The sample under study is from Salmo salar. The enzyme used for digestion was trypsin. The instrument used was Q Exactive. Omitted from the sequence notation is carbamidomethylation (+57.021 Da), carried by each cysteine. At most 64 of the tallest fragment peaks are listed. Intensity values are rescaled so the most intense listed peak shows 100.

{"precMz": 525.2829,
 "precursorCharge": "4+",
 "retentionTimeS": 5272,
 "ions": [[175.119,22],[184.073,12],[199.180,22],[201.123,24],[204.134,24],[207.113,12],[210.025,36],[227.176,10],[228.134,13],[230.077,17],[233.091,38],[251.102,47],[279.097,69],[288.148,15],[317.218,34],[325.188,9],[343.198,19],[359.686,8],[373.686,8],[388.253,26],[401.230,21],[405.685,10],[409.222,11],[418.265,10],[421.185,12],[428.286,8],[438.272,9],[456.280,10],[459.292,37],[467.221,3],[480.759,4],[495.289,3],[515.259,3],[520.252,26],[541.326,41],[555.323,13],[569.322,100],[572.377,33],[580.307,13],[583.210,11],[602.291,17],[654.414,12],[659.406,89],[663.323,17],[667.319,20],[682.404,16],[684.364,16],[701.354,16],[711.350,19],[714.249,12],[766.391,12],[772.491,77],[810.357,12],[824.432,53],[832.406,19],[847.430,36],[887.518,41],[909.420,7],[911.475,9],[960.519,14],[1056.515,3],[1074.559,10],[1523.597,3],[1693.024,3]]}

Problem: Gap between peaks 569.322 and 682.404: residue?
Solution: Gap: 113.082 | Match: leucine or isoleucine (L/I) | Residue mass: 113.084

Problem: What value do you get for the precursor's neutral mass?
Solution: 2097.102 Da; that is (m/z − 1.00728) times 4.

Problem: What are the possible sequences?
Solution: MRIPAINDLNLYEHTGLK, probability 0.99

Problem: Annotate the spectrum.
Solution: 201.123: b3++, 288.148: b2, 317.218: y3, 401.230: b3, 409.222: int HTGL, 418.265: y4, 480.759: y8++, 541.326: a5, 555.323: y5, 569.322: b5, 654.414: a6, 682.404: b6, 684.364: y6, 832.406: b14-NH3++, 847.430: y7, 911.475: b8, 960.519: y8, 1074.559: y9

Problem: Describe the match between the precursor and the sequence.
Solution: Calculated m/z 525.2833 implies an error of -0.8 ppm.

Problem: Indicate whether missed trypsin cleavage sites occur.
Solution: 1: after R2.

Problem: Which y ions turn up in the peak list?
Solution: y3, y4, y5, y6, y7, y8 and y9.

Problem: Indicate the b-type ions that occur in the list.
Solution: b2, b3, b5, b6 and b8.